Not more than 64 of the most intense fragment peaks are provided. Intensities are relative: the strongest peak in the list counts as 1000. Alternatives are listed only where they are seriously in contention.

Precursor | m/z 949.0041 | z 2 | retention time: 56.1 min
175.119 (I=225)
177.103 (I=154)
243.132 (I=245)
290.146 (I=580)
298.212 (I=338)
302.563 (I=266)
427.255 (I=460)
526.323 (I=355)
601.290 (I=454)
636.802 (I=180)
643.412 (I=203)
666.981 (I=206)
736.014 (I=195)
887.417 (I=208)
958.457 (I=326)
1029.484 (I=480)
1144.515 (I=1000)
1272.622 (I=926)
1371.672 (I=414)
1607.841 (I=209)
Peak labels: 1144.52 is y11, 1272.62 is y12, 290.15 is y2, 1029.48 is y10, 427.26 is b4, 601.29 is y5, 1371.67 is y13, 526.32 is b5, 298.21 is b3, 958.46 is y9, 243.13 is int(LE), 175.12 is y1, 1607.84 is b16, 887.42 is y8, 636.80 is y12++
Candidate: ALLEVVKDAATGQPVDDR
Certainty: confident
PTMs: none | Chemical formula: C81H137N23O29 | Calculated mass: 1895.9953 Da | Error: -0.8 ppm | Matched intensity: 86% | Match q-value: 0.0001 | Organism: Aspergillus brasiliensis

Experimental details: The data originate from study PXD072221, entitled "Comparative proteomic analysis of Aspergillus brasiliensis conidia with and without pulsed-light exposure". In terms of species, the sample is from Aspergillus brasiliensis CBS 101740. Sample details: strain: CBS 101740; material: conidia; treatment: untreated control; dose: 0 J/cm2. Digested with trypsin. MS used: Q Exactive HF.